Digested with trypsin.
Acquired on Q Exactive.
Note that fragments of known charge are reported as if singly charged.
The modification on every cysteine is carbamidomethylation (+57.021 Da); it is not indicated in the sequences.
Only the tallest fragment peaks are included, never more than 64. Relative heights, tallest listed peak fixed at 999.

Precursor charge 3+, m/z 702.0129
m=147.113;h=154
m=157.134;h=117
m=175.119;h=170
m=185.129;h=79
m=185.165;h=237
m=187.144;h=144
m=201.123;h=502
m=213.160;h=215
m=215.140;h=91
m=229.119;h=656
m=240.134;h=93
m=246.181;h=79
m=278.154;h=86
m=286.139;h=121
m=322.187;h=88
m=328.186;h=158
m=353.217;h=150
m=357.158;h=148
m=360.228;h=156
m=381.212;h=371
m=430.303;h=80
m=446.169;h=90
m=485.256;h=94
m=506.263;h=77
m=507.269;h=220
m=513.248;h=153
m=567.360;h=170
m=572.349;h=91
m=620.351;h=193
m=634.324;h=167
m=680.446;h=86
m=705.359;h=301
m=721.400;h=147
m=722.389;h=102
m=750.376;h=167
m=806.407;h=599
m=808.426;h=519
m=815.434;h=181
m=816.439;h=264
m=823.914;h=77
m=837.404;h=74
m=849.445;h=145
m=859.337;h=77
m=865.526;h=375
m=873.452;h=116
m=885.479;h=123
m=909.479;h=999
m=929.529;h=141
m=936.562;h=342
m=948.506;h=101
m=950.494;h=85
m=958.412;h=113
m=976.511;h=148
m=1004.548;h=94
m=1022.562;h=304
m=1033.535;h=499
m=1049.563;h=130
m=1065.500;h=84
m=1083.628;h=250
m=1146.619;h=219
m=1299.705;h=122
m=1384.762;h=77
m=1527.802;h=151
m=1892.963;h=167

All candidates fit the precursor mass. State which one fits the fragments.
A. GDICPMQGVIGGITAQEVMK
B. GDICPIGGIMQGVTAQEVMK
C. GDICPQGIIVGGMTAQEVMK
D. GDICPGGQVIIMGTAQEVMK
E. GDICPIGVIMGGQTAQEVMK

A, peptide GDICPMQGVIGGITAQEVMK. The counts of b and y ions that match are 13 for A, 8 for B, 8 for C, 8 for D and 8 for E.

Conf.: 0.99
Ions assigned:
147.113: y1
278.154: y2
506.263: y4
634.324: y5
705.359: y6
806.407: y7
976.511: y9
1033.535: y10
1146.619: y11
286.139: b3
446.169: b4
859.337: b8
958.412: b9
357.158: int(PMQ)
513.248: int(PMQGV)